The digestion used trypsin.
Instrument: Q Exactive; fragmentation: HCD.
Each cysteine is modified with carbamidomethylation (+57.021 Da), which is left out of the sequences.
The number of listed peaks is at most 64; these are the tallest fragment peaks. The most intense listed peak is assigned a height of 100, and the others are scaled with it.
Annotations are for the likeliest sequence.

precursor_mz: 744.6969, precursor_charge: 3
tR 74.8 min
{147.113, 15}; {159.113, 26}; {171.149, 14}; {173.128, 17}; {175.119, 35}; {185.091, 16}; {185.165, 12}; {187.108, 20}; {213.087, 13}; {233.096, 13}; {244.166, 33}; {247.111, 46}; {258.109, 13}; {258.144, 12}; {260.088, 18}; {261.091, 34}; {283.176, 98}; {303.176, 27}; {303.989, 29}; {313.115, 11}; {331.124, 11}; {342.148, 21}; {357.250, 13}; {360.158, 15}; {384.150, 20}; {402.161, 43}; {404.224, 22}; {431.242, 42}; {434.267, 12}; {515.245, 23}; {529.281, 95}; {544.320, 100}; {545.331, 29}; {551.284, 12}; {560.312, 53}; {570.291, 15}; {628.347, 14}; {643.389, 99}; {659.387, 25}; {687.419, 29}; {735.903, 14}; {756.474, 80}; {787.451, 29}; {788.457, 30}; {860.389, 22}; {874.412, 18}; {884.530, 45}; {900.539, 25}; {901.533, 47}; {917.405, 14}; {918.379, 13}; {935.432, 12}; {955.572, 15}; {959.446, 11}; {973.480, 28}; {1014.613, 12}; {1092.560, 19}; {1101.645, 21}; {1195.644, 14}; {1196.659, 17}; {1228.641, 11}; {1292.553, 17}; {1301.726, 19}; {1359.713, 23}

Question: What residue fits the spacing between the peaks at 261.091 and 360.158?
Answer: The two peaks differ by 99.067; this matches valine (V), residue mass 99.068.

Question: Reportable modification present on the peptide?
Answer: No modifications to list.

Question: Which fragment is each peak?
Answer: y1+ 175.119, y2+ 303.176, y3+ 431.242, y4+ 544.320, y5+ 643.389, y6+ 756.474, y7+ 884.530, y8+ 955.572, b2+ 261.091, b3+ 360.158, b8+ 917.405, b3-H2O+ 342.148, a2+ 233.096

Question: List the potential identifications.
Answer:
1. EMVATQQEMNDAQLVLQQR (confident, 99%)